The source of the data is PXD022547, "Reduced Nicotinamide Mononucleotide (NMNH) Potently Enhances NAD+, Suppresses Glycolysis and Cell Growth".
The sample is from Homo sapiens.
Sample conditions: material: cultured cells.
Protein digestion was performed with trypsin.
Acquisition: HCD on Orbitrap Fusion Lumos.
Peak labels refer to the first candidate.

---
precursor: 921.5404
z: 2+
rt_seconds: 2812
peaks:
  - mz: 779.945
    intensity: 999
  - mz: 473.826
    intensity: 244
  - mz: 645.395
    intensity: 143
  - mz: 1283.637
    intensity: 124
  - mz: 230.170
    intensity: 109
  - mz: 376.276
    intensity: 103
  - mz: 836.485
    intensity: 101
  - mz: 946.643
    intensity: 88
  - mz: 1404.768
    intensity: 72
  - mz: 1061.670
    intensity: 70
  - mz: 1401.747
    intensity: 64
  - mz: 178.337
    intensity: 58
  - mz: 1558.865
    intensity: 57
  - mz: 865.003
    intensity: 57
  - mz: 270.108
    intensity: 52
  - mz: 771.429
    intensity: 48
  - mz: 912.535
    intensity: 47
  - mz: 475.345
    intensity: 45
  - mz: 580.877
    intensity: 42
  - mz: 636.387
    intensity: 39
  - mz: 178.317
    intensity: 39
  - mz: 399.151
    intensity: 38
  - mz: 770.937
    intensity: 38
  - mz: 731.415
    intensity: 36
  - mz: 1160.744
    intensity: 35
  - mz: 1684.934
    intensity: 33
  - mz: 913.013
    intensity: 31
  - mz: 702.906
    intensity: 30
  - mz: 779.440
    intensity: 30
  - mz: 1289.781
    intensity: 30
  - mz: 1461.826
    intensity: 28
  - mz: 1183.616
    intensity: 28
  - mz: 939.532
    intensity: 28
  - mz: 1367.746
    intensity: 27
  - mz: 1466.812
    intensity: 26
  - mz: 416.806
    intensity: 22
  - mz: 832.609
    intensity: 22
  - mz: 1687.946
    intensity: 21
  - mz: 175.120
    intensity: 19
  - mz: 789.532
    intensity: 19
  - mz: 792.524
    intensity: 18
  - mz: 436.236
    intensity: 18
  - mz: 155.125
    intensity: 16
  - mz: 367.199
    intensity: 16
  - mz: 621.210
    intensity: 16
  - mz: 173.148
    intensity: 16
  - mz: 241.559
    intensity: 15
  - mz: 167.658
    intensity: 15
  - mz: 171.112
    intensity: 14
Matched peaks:
- 376.276: y1 +K[TMT6plex]
- 475.345: y2 +V
- 832.609: y3 +K[TMT6plex]
- 946.643: y4 +N
- 1061.670: y5 +D
- 1160.744: y6 +V
- 580.877: y6^2
- 1289.781: y7 +E
- 645.395: y7^2
- 702.906: y8^2 +D
- 1461.826: y9 +G
- 731.415: y9^2
- 1558.865: y10 +P
- 779.945: y10^2
- 836.485: y11^2 +L
- 865.003: y12^2 +G
- 171.112: b2 +LG
- 1367.746: b11
- 1466.812: b12 +V
- 636.387: y7-H2O^2
- 770.937: y10-H2O^2
- 771.429: y10-NH3^2
- 912.535: precursor-H2O^2
- 913.013: precursor-NH3^2
- 270.108: internal-PGD
- 399.151: internal-PGDE
- 230.170: cleaved tag
Proposed sequence: LGLPGDEVDNK[TMT6plex]VK[TMT6plex], probability 0.99
Modified residues: a TMT 6/10/11-plex tag on K11 and a TMT 6/10/11-plex tag on K13; Elemental formula: C76[13C]8H142N18[15N]2O25; Monoisotopic mass: 1841.0664 Da; Mass error: -0.1 ppm; Bonds covered: 12 of 12; Protein match: DNA-dependent protein kinase catalytic subunit (PRKDC, P78527); Protein positions: 2705-2717; Order not fixed by the main ion series: none